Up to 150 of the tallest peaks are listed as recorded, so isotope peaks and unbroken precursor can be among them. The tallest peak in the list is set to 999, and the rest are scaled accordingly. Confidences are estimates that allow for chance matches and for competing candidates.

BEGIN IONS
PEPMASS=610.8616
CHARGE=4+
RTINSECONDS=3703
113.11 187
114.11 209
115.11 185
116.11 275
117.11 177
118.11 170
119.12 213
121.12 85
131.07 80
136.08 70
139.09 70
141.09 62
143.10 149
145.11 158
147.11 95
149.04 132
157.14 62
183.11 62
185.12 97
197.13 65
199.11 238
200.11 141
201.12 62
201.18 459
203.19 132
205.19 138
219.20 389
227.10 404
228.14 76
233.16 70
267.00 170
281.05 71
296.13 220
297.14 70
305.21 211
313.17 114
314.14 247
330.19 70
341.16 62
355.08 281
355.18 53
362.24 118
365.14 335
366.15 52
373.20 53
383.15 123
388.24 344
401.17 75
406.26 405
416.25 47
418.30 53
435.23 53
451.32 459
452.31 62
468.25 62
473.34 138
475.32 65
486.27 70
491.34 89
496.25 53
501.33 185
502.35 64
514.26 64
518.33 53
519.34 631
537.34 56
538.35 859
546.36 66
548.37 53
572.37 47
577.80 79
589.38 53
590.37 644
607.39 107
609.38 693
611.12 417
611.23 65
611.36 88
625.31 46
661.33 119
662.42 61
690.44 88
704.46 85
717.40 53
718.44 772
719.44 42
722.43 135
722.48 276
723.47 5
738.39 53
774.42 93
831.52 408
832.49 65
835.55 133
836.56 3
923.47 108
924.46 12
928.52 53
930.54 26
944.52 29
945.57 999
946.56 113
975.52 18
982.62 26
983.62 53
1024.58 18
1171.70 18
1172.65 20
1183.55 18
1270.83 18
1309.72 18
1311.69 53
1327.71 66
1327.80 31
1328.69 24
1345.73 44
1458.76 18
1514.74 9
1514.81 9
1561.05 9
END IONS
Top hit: (itraq8)-TLAQLNPESSLFIIASK(itraq8) 0.99
Modifications: an iTRAQ 8-plex tag on the N-terminus and an iTRAQ 8-plex tag on K17
Chemical formula: C97[13C]14H186N26[15N]2O32
Calculated mass: 2439.4198 Da
Mass error: -1.0 ppm
Share of listed intensity explained: 50%
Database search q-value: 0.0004
Source protein: Glucose-6-phosphate isomerase (GPI, P06744)
Organism: Homo sapiens
Observed mass: 2439.417 Da
Order not shown by the fragments: P7-S10, I14-A15
Explained peaks: reporter ion 113.11, reporter ion 114.11, reporter ion 115.11, reporter ion 116.11, reporter ion 117.11, reporter ion 118.11, reporter ion 119.12, reporter ion 121.12, SL-H2O internal 183.11, PE-CO internal 199.11, SL internal 201.12, PE internal 227.10, intact tag 305.21, b1 406.26, y1 451.32, b2-H2O 501.33, b2 519.34, y2 538.35, y7^2 548.37, b3-H2O 572.37, b3 590.37, a4 690.44, y4-H2O 704.46, b4 718.44, b4 13C 719.44, y4 722.48, b5 831.52, y5 835.55, y5 13C 836.56, b6 945.57, y6 982.62, b10-H2O 1327.71, b10-NH3 1328.69, b10 1345.73

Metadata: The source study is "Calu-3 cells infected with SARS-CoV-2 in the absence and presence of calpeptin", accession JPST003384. The biological material was derived from Homo sapiens. Sample conditions: strain: Calu-3; material: cells. Protease for the digest: trypsin. The peptides were measured on TripleTOF 5600.